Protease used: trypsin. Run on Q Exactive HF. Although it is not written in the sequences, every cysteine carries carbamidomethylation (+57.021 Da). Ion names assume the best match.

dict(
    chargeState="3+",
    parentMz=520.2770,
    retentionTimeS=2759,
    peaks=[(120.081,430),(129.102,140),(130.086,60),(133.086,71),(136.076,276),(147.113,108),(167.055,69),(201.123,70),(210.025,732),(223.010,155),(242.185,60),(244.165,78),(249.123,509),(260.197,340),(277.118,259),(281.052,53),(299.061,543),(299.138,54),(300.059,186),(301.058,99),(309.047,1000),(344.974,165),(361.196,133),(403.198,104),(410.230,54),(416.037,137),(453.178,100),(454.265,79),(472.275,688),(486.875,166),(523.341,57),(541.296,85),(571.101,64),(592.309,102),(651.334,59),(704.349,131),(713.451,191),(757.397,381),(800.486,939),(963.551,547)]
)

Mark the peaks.
147.113 y1 +K
260.197 y2 +I
472.275 y4 +PD
713.451 y6 +LK
800.486 y7 +S
963.551 y8 +Y
277.118 b2 +FE
129.102 y1-18
130.086 y1-17
242.185 y2-18
454.265 y4-18
249.123 a2
201.123 int SL
120.081 Imm-F
136.076 Imm-Y

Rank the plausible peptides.
1. FEVGYYSLKPDIK [high]